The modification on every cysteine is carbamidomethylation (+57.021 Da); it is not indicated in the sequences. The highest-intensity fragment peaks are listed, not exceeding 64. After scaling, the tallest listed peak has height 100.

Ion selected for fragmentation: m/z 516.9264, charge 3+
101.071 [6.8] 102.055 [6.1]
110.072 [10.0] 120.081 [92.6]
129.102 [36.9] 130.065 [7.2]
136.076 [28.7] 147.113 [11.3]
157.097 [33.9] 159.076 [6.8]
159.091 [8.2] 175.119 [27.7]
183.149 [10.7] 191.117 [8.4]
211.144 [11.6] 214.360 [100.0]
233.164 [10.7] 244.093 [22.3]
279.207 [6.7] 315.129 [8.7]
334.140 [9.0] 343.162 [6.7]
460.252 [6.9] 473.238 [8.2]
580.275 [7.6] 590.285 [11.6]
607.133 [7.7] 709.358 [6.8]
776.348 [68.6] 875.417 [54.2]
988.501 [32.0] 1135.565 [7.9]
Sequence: VGADAFLVGEHFMR
Chance of being right: 99%
Monoisotopic mass: 1547.7555 Da; Error: +1.2 ppm; Backbone bonds with an ion: 8 of 13
What each peak is:
101.071 [6.8][unknown] 102.055 [6.1][immonium E]
110.072 [10.0][immonium H] 120.081 [92.6][immonium F]
129.102 [36.9][a2] 130.065 [7.2][unknown]
136.076 [28.7][unknown] 147.113 [11.3][unknown]
157.097 [33.9][b2] 159.076 [6.8][unknown]
159.091 [8.2][unknown] 175.119 [27.7][y1]
183.149 [10.7][unknown] 191.117 [8.4][unknown]
211.144 [11.6][unknown] 214.360 [100.0][unknown]
233.164 [10.7][unknown] 244.093 [22.3][internal-GAD]
279.207 [6.7][unknown] 315.129 [8.7][internal-GADA]
334.140 [9.0][internal-DAF] 343.162 [6.7][b4]
460.252 [6.9][unknown] 473.238 [8.2][unknown]
580.275 [7.6][unknown] 590.285 [11.6][y4]
607.133 [7.7][unknown] 709.358 [6.8][unknown]
776.348 [68.6][y6] 875.417 [54.2][y7]
988.501 [32.0][y8] 1135.565 [7.9][y9]

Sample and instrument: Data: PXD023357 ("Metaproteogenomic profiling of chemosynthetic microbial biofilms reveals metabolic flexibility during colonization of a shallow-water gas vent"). Experimental condition: organism: microbial mat metagenome (Epsilon- and Gammaproteobacteria); material: filamentous microbial biofilm; setting: shallow-water marine gas vent, about 3 m depth; extract: total protein, Laemmli buffer and urea, in-gel trypsin digest; method: label-free nanoLC-MS/MS, C18, Q Exactive HF, data-dependent acquisition. Digestion of the proteins employed trypsin.